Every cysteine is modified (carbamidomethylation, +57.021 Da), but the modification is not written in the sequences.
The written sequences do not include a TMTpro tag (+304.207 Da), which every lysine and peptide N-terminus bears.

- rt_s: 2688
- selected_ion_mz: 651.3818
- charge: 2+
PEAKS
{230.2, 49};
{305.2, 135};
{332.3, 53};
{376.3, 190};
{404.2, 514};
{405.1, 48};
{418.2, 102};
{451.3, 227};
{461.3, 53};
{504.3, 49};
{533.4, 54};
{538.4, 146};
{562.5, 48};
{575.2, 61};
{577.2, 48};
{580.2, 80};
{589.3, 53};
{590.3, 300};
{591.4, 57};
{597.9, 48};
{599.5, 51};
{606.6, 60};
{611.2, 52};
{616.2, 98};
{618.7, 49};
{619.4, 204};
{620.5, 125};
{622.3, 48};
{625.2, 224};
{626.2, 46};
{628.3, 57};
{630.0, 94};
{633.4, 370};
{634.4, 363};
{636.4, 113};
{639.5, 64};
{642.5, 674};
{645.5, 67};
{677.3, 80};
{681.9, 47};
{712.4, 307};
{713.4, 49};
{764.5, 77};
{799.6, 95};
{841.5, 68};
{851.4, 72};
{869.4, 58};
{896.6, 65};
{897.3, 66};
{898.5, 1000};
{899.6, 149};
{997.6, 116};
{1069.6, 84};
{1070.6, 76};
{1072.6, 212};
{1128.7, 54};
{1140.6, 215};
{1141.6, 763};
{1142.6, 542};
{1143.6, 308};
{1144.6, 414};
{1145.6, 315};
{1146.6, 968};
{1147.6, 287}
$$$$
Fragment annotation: y1 = 451.3 | y2 = 538.4 | y4 = 712.4 | b2 = 533.4 | b3 = 590.3 | b4 = 677.3 | b5 = 764.5 | b6 = 851.4 | y5-H2O^2 = 376.3 | a3 = 562.5 | prec-H2O^2 = 642.5 | b3 13C = 591.4 | y4 13C = 713.4
Peptide matches: {"DIGSSSK": 0.90}
Modified residues: only the fixed ones
Calculated monoisotopic mass: 1300.7484 Da
Backbone bonds with an ion: 5 of 6
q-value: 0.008
Neutral mass: 1300.749 Da
Order taken from the database: D1-I2

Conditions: The sample comes from Homo sapiens. The sample: strain: HEK293; material: streptavidin pulldown of cell lysate; extract: biotinylated proteins (BASU proximity labelling, streptavidin enrichment); mixed conditions: ZIKV sfRNA-BoxB or control RNA motif, Zika virus or mock infection. Proteins were proteolysed with trypsin. Fragmentation by CID; spectra measured on Q Exactive HF. Fragment tolerance: 0.5 m/z.